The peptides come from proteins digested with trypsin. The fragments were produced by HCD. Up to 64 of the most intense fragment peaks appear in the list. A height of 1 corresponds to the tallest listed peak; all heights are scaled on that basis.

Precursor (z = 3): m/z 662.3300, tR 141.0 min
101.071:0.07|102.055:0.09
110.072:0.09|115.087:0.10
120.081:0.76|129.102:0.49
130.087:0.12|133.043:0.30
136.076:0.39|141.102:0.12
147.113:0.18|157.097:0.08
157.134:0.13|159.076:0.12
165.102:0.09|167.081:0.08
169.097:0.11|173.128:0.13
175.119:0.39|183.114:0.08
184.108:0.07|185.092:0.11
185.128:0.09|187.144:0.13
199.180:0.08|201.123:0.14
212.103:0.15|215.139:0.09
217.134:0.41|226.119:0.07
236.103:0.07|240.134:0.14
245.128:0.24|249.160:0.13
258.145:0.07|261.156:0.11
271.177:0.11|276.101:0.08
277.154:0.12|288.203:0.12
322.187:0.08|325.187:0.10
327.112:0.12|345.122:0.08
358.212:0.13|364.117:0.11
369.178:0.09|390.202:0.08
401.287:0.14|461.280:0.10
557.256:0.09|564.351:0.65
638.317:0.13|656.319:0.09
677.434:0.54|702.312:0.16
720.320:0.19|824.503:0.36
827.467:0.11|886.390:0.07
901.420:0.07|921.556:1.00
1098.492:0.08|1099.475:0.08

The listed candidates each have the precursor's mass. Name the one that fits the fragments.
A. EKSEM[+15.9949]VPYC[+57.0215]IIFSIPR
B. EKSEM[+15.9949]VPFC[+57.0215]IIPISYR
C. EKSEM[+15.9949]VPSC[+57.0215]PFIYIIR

C

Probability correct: 90%
Identified fragments: 102.055 a1 | 120.081 imm. F | 133.043 imm. C(cam) | 136.076 imm. Y | 157.097 int. PS-CO | 167.081 int. PS-H2O | 175.119 y1 | 185.092 int. PS | 217.134 int. PF-CO | 240.134 b2-H2O | 245.128 int. PF | 249.160 int. IY-CO | 258.145 b2 | 271.177 y2-NH3 | 277.154 int. IY | 288.203 y2 | 327.112 int. PSC[+57.0215]-H2O | 345.122 int. PSC[+57.0215] | 358.212 int. PFI | 364.117 int. SEM[+15.9949] | 401.287 y3 | 461.280 y7++ | 557.256 b5-CH4SO | 564.351 y4 | 677.434 y5 | 702.312 b6-H2O | 720.320 b6 | 824.503 y6 | 886.390 b8-H2O | 921.556 y7